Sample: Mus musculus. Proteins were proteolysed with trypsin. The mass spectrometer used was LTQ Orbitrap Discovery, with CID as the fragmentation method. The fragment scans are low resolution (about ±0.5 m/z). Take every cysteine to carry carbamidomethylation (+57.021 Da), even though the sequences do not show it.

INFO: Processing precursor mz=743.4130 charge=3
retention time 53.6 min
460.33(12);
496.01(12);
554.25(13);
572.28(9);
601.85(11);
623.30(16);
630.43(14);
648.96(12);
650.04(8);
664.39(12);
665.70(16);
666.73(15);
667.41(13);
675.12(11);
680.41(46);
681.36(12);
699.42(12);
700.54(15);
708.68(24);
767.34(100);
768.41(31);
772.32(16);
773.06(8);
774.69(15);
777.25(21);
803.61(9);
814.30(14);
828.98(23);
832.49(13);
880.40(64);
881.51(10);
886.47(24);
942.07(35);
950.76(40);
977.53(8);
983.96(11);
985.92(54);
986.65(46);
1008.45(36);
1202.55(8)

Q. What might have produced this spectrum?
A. {"EKAQDIFKFLQISGYVVSR": "99%"}

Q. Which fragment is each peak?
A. 767.34 is y7, 880.40 is y8, 985.92 is y17^2, 680.41 is y6, 950.76 is y16^2, 1008.45 is y9, 768.41 is y7 iso1, 886.47 is y15^2, 828.98 is y14^2, 772.32 is y13^2, 623.30 is y5, 700.54 is y18^3, 814.30 is b7-H2O, 554.25 is b9^2 or b5-H2O, 832.49 is b7, 460.33 is y4, 681.36 is y6 iso1, 675.12 is b11^2, 601.85 is b10-H2O^2, 983.96 is b17^2, 881.51 is y8 iso1, 572.28 is b5, 803.61 is b14^2

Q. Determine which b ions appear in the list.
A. b5, b7, b11, b14 and b17.